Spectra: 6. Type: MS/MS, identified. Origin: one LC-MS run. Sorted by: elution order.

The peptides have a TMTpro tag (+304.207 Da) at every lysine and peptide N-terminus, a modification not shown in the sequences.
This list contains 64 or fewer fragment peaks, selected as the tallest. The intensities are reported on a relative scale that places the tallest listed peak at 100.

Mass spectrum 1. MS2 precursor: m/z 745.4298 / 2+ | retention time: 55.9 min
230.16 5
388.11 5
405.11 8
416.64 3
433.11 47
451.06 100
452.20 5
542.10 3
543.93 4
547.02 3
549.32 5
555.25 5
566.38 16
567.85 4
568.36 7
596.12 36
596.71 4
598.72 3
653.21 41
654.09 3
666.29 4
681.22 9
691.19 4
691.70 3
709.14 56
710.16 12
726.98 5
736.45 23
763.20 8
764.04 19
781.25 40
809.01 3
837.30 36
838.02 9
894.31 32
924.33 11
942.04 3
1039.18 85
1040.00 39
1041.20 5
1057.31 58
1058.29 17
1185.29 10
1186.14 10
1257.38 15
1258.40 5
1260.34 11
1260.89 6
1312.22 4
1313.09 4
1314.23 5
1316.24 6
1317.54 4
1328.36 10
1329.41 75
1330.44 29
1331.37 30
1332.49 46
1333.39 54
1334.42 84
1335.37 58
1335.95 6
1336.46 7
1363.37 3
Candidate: QYIQSDK
P(correct): 0.99
PTMs: only the fixed ones
Bond coverage: 6 of 6
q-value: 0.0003
Peak identities:
230.16 5 unassigned
388.11 5 unassigned
405.11 8 a1
416.64 3 unassigned
433.11 47 b1
451.06 100 y1
452.20 5 y1+i
542.10 3 unassigned
543.93 4 unassigned
547.02 3 unassigned
549.32 5 unassigned
555.25 5 unassigned
566.38 16 y2
567.85 4 unassigned
568.36 7 unassigned
596.12 36 b2
596.71 4 unassigned
598.72 3 unassigned
653.21 41 y3
654.09 3 y3+i
666.29 4 unassigned
681.22 9 a3
691.19 4 b3-H2O
691.70 3 unassigned
709.14 56 b3
710.16 12 b3+i
726.98 5 unassigned
736.45 23 p-H2O(2+)
763.20 8 y4-H2O
764.04 19 unassigned
781.25 40 y4
809.01 3 unassigned
837.30 36 b4
838.02 9 unassigned
894.31 32 y5
924.33 11 b5
942.04 3 unassigned
1039.18 85 b6
1040.00 39 b6+i
1041.20 5 unassigned
1057.31 58 y6
1058.29 17 y6+i
1185.29 10 unassigned
1186.14 10 unassigned
1257.38 15 unassigned
1258.40 5 unassigned
1260.34 11 unassigned
1260.89 6 unassigned
1312.22 4 unassigned
1313.09 4 unassigned
1314.23 5 unassigned
1316.24 6 unassigned
1317.54 4 unassigned
1328.36 10 unassigned
1329.41 75 unassigned
1330.44 29 unassigned
1331.37 30 unassigned
1332.49 46 unassigned
1333.39 54 unassigned
1334.42 84 unassigned
1335.37 58 unassigned
1335.95 6 unassigned
1336.46 7 unassigned
1363.37 3 unassigned

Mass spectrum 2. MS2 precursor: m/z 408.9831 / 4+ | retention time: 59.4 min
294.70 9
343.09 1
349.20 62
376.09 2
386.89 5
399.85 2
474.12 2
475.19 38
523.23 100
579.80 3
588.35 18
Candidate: AVLPEALHHGER
P(correct): 0.90
PTMs: only the fixed ones
Bond coverage: 3 of 11
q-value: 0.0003
Peak identities:
294.70 9 b3(2+)
343.09 1 unassigned
349.20 62 y9(3+)
376.09 2 b1
386.89 5 y10(3+)
399.85 2 unassigned
474.12 2 unassigned
475.19 38 b2
523.23 100 y9(2+)
579.80 3 y10(2+)
588.35 18 b3

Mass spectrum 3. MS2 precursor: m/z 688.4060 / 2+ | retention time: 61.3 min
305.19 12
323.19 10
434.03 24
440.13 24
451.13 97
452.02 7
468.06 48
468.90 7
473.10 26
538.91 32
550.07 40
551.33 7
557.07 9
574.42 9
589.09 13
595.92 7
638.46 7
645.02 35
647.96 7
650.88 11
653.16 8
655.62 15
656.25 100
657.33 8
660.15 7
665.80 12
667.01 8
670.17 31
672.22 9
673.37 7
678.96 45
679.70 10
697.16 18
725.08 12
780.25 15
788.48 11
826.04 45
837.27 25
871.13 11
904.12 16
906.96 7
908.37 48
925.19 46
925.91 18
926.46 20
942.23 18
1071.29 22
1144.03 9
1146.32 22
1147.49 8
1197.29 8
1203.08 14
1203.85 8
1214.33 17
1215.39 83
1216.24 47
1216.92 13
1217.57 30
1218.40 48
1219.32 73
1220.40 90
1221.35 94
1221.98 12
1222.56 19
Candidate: YAGTEVK
P(correct): 0.99
PTMs: only the fixed ones
Bond coverage: 6 of 6
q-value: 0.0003
Peak identities:
305.19 12 unassigned
323.19 10 unassigned
434.03 24 y1-NH3
440.13 24 a1
451.13 97 y1
452.02 7 y1+i
468.06 48 b1
468.90 7 b1+i
473.10 26 unassigned
538.91 32 b2
550.07 40 y2
551.33 7 unassigned
557.07 9 unassigned
574.42 9 unassigned
589.09 13 unassigned
595.92 7 b3
638.46 7 unassigned
645.02 35 unassigned
647.96 7 unassigned
650.88 11 unassigned
653.16 8 unassigned
655.62 15 unassigned
656.25 100 unassigned
657.33 8 unassigned
660.15 7 unassigned
665.80 12 unassigned
667.01 8 unassigned
670.17 31 unassigned
672.22 9 unassigned
673.37 7 unassigned
678.96 45 unassigned
679.70 10 unassigned
697.16 18 b4
725.08 12 unassigned
780.25 15 y4
788.48 11 unassigned
826.04 45 b5
837.27 25 y5
871.13 11 unassigned
904.12 16 unassigned
906.96 7 unassigned
908.37 48 y6
925.19 46 b6
925.91 18 unassigned
926.46 20 unassigned
942.23 18 unassigned
1071.29 22 unassigned
1144.03 9 unassigned
1146.32 22 unassigned
1147.49 8 unassigned
1197.29 8 unassigned
1203.08 14 unassigned
1203.85 8 unassigned
1214.33 17 unassigned
1215.39 83 unassigned
1216.24 47 unassigned
1216.92 13 unassigned
1217.57 30 unassigned
1218.40 48 unassigned
1219.32 73 unassigned
1220.40 90 unassigned
1221.35 94 unassigned
1221.98 12 unassigned
1222.56 19 unassigned

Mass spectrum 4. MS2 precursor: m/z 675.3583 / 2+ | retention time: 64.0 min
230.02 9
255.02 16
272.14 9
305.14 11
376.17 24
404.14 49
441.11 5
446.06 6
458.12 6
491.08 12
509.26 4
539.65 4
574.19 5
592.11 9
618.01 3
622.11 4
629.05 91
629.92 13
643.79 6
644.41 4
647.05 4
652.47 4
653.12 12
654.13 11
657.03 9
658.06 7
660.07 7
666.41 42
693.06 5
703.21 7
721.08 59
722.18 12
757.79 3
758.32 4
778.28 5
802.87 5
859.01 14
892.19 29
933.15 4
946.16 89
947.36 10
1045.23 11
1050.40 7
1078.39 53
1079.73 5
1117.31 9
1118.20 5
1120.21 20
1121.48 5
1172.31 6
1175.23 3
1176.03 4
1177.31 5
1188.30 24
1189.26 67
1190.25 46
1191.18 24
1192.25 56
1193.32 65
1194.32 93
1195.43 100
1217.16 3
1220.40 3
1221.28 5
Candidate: VSTEGNWPR
P(correct): 0.99
PTMs: only the fixed ones
Bond coverage: 8 of 8
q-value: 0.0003
Peak identities:
230.02 9 unassigned
255.02 16 y2-NH3
272.14 9 y2
305.14 11 unassigned
376.17 24 a1
404.14 49 b1
441.11 5 y3-NH3
446.06 6 unassigned
458.12 6 y3
491.08 12 b2
509.26 4 unassigned
539.65 4 unassigned
574.19 5 b3-H2O
592.11 9 b3
618.01 3 unassigned
622.11 4 unassigned
629.05 91 y5
629.92 13 y5+i
643.79 6 unassigned
644.41 4 unassigned
647.05 4 unassigned
652.47 4 unassigned
653.12 12 unassigned
654.13 11 unassigned
657.03 9 unassigned
658.06 7 unassigned
660.07 7 unassigned
666.41 42 p-H2O(2+)
693.06 5 unassigned
703.21 7 b4-H2O
721.08 59 b4
722.18 12 b4+i
757.79 3 unassigned
758.32 4 unassigned
778.28 5 b5
802.87 5 unassigned
859.01 14 y7
892.19 29 b6
933.15 4 unassigned
946.16 89 y8
947.36 10 y8+i
1045.23 11 unassigned
1050.40 7 a7
1078.39 53 b7
1079.73 5 unassigned
1117.31 9 unassigned
1118.20 5 unassigned
1120.21 20 unassigned
1121.48 5 unassigned
1172.31 6 unassigned
1175.23 3 b8
1176.03 4 unassigned
1177.31 5 unassigned
1188.30 24 unassigned
1189.26 67 unassigned
1190.25 46 unassigned
1191.18 24 unassigned
1192.25 56 unassigned
1193.32 65 unassigned
1194.32 93 unassigned
1195.43 100 unassigned
1217.16 3 unassigned
1220.40 3 unassigned
1221.28 5 unassigned

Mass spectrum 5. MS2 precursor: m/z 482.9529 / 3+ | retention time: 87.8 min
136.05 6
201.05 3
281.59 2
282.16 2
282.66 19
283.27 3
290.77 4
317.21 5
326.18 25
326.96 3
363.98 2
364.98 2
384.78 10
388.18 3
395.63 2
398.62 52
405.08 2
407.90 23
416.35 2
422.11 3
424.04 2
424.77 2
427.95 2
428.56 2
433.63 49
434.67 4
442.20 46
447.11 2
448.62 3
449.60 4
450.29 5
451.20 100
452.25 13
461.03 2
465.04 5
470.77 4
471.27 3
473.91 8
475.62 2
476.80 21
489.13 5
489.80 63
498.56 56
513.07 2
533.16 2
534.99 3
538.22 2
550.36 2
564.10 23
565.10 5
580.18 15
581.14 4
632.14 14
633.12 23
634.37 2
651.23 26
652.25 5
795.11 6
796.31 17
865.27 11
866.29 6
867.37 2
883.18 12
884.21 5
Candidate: VNDYSLK
P(correct): 0.99
PTMs: only the fixed ones
Bond coverage: 5 of 6
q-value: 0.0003
Peak identities:
136.05 6 imm Y
201.05 3 unassigned
281.59 2 unassigned
282.16 2 unassigned
282.66 19 y2(2+)
283.27 3 unassigned
290.77 4 unassigned
317.21 5 unassigned
326.18 25 y3(2+)
326.96 3 unassigned
363.98 2 unassigned
364.98 2 unassigned
384.78 10 unassigned
388.18 3 unassigned
395.63 2 unassigned
398.62 52 b4(2+)
405.08 2 unassigned
407.90 23 y4(2+)
416.35 2 unassigned
422.11 3 unassigned
424.04 2 unassigned
424.77 2 unassigned
427.95 2 unassigned
428.56 2 unassigned
433.63 49 unassigned
434.67 4 unassigned
442.20 46 b5(2+)
447.11 2 unassigned
448.62 3 unassigned
449.60 4 unassigned
450.29 5 unassigned
451.20 100 y1
452.25 13 y1+i
461.03 2 unassigned
465.04 5 y5(2+)
470.77 4 unassigned
471.27 3 unassigned
473.91 8 unassigned
475.62 2 unassigned
476.80 21 p-H2O(3+)
489.13 5 unassigned
489.80 63 b6-H2O(2+)
498.56 56 b6(2+)
513.07 2 unassigned
533.16 2 unassigned
534.99 3 unassigned
538.22 2 unassigned
550.36 2 unassigned
564.10 23 y2
565.10 5 y2+i
580.18 15 unassigned
581.14 4 unassigned
632.14 14 unassigned
633.12 23 b3
634.37 2 unassigned
651.23 26 y3
652.25 5 y3+i
795.11 6 unassigned
796.31 17 b4
865.27 11 b5-H2O
866.29 6 b5-H2O+i
867.37 2 unassigned
883.18 12 b5
884.21 5 b5+i

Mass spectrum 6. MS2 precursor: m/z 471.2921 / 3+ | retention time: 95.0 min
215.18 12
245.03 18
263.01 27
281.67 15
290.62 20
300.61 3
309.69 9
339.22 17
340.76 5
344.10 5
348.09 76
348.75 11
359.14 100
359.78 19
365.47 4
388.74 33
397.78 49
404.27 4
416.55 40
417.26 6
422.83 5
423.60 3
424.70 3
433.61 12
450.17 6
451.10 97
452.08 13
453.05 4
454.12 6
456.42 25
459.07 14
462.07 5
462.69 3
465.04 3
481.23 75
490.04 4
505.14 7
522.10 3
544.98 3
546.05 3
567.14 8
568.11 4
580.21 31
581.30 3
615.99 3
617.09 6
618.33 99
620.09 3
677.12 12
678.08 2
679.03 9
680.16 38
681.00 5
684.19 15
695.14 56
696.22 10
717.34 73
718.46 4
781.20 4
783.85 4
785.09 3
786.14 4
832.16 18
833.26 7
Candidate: VTIVDEK
P(correct): 0.99
PTMs: only the fixed ones
Bond coverage: 6 of 6
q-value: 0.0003
Peak identities:
215.18 12 unassigned
245.03 18 unassigned
263.01 27 unassigned
281.67 15 unassigned
290.62 20 y2(2+)
300.61 3 unassigned
309.69 9 b3(2+)
339.22 17 unassigned
340.76 5 unassigned
344.10 5 unassigned
348.09 76 y3(2+)
348.75 11 unassigned
359.14 100 b4(2+)
359.78 19 unassigned
365.47 4 unassigned
388.74 33 unassigned
397.78 49 y4(2+)
404.27 4 b1
416.55 40 b5(2+)
417.26 6 unassigned
422.83 5 unassigned
423.60 3 unassigned
424.70 3 unassigned
433.61 12 unassigned
450.17 6 unassigned
451.10 97 y1
452.08 13 y1+i
453.05 4 unassigned
454.12 6 y5(2+)
456.42 25 unassigned
459.07 14 unassigned
462.07 5 unassigned
462.69 3 unassigned
465.04 3 unassigned
481.23 75 b6(2+)
490.04 4 unassigned
505.14 7 b2
522.10 3 unassigned
544.98 3 unassigned
546.05 3 unassigned
567.14 8 unassigned
568.11 4 unassigned
580.21 31 y2
581.30 3 y2+i
615.99 3 unassigned
617.09 6 unassigned
618.33 99 b3
620.09 3 unassigned
677.12 12 y3-H2O
678.08 2 y3-H2O+i
679.03 9 unassigned
680.16 38 unassigned
681.00 5 unassigned
684.19 15 unassigned
695.14 56 y3
696.22 10 y3+i
717.34 73 b4
718.46 4 b4+i
781.20 4 unassigned
783.85 4 unassigned
785.09 3 unassigned
786.14 4 unassigned
832.16 18 b5
833.26 7 b5+i

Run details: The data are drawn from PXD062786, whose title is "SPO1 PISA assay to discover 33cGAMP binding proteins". Species sampled: Bacillus phage SPO1. Conditions of this sample: material: phage-infected cell lysate; extract: soluble protein after heat treatment (PISA); multiplexed conditions: buffer control, 3′3′-cGAMP 200 µM, 3′3′-cGG 200 µM; heat gradient 48–58 °C. enzyme=trypsin. The mass spectrometer used was Orbitrap Eclipse, with CID as the fragmentation method. Low-resolution MS/MS; allow 0.5 m/z on fragment masses.